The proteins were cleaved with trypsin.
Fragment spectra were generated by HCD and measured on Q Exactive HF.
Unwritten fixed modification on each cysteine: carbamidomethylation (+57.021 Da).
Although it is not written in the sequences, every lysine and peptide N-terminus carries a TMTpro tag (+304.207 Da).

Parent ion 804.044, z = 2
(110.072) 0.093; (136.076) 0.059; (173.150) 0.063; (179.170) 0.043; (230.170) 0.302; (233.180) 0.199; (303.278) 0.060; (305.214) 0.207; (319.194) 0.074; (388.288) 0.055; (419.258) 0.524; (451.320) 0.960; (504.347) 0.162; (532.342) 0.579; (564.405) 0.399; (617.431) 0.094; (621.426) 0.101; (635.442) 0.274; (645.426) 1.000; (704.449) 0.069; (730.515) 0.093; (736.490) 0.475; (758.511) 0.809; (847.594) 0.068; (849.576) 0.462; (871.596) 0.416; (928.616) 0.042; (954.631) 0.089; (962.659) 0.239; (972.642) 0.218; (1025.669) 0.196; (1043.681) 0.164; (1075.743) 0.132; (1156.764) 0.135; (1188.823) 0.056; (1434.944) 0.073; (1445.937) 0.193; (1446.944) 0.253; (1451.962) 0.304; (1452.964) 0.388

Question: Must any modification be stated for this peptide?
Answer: No, none to report.

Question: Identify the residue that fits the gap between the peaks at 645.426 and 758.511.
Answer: The match is leucine or isoleucine (L/I): gap 113.085, residue mass 113.084.

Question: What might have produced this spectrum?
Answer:
1. NLLILTAIK - high, 99%

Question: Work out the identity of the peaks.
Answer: 305.21: intact tag; 419.26: b1; 451.32: y1; 504.35: a2; 532.34: b2; 564.41: y2; 617.43: a3; 635.44: y3; 645.43: b3; 730.52: a4; 736.49: y4; 758.51: b4; 849.58: y5; 871.60: b5; 954.63: b6-H2O; 962.66: y6; 972.64: b6; 1025.67: b7-H2O; 1043.68: b7; 1075.74: y7; 1156.76: b8; 1188.82: y8

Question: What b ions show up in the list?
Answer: b1, b2, b3, b4, b5, b6, b7 and b8.